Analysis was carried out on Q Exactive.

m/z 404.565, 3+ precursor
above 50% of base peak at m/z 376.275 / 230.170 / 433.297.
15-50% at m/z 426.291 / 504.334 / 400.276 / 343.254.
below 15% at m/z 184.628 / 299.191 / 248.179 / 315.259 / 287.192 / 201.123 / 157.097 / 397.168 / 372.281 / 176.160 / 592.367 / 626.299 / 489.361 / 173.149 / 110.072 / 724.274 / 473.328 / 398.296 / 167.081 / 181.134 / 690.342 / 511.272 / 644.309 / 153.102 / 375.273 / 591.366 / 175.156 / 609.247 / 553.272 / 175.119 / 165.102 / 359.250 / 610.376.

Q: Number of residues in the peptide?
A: The peptide is 7 residues long.

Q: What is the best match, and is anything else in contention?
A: (tmt)-LT(ph)PSAGK(tmt), secure

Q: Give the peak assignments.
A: 230.170 whole tag, 315.259 a1, 343.254 b1, 359.250 y1-17, 376.275 y1, 426.291 b2-98, 433.297 y2, 504.334 y3, 591.366 y4, 610.376 b4-98, 690.342 b4-18